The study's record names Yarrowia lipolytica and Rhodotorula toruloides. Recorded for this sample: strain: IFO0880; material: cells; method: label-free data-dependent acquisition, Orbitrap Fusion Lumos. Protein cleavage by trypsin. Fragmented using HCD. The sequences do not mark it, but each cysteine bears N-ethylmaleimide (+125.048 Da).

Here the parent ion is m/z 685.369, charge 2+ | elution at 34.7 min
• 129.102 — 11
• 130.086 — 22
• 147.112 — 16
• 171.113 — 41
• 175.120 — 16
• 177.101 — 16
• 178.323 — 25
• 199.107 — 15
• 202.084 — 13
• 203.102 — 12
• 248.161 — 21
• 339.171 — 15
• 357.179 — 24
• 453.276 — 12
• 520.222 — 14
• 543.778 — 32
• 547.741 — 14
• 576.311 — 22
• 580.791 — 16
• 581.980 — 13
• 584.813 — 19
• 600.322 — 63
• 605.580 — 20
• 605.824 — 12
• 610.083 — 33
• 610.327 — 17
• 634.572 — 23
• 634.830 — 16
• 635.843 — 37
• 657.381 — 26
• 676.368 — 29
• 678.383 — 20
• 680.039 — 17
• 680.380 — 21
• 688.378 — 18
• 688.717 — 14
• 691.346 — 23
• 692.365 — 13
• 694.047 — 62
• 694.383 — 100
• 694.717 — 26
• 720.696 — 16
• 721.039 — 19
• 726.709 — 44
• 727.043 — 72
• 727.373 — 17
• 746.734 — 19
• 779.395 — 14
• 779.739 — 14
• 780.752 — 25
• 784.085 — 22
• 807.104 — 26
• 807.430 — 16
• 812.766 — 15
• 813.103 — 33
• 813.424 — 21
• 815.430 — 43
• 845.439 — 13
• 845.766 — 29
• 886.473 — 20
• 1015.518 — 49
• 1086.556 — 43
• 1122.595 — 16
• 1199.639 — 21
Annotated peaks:
y1 +K	147.112
y2 +T	248.161
y6	678.383
y7 +H	815.430
y8 +A	886.473
y9 +E	1015.518
y10 +A	1086.556
y10^2+	543.778
y11 +L	1199.639
y11^2+	600.322
y12^2+ +A	635.843
b2 +VA	171.113
b7	692.365
b11	1122.595
y1-H2O	129.102
y1-NH3	130.086
prec-H2O^2+	676.368
Likeliest peptide: VALAEAHTLSETK 0.99
Elemental formula: C59H100N16O21; Monoisotopic mass: 1368.7249 Da; Intensity explained: 31%; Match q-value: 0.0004; Neutral mass: 1368.723 Da; Residues the ladder does not order: T8-E11